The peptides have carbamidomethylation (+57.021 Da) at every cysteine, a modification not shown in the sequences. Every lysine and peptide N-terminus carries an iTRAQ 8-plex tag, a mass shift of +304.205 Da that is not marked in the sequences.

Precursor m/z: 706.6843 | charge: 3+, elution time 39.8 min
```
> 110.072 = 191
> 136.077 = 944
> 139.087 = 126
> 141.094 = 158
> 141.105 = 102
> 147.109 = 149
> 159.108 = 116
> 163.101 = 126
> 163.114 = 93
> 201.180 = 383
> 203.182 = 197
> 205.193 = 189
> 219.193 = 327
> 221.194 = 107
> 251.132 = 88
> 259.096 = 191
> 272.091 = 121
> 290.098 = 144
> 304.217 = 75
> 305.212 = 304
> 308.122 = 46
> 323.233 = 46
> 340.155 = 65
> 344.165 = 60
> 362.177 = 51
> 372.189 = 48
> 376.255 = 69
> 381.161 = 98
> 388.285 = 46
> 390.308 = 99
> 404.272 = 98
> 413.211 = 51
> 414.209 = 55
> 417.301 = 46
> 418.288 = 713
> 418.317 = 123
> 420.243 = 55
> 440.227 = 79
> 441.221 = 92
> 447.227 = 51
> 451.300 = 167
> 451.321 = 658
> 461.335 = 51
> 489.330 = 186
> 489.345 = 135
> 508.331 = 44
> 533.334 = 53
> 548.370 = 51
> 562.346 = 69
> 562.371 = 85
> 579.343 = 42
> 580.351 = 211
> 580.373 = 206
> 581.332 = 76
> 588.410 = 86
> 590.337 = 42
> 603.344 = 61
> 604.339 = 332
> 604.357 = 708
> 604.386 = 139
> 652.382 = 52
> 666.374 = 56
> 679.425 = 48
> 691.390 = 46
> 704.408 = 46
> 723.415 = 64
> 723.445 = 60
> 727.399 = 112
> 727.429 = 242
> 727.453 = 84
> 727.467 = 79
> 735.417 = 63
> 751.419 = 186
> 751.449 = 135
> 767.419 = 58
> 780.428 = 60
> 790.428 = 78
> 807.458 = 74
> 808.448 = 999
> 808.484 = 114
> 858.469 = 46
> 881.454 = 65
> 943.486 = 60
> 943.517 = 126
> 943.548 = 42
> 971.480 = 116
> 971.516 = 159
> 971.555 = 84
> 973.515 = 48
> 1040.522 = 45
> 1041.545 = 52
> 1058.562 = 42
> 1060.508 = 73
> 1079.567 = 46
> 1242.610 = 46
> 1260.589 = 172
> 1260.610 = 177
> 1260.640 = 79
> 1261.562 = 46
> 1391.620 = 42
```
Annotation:
mz,ion
136.077,imm(Y)
290.098,int. SSD
305.212,tag ion
308.122,int. GYS
390.308,a1
451.321,y1
461.335,a2
489.330,b2
562.346,y2-H2O
580.351,y2
604.357,b3
727.429,y3
751.419,b4
790.428,b5-H2O
808.448,b5
858.469,y4
943.517,a6
971.516,b6
973.515,y5
1040.522,b7-H2O
1058.562,b7
1060.508,y6
1242.610,b9-H2O
1260.610,b9
1391.620,b10
Top hit: LADFGYSSDMFEK
How sure: 99%
Elemental formula: C82[13C]14H144N20[15N]2O29S | Explained intensity: 42%

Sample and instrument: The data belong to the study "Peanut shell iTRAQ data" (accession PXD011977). Source organism: Arachis hypogaea. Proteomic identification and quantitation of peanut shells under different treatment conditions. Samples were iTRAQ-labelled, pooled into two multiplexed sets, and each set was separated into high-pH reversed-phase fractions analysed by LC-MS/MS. Experimental condition: run type: fraction series; material: shell; extract: high-pH reversed-phase peptide fraction; itraq channels: mixed treatment conditions. Protease: trypsin. What were the spectra measured on? TripleTOF 5600.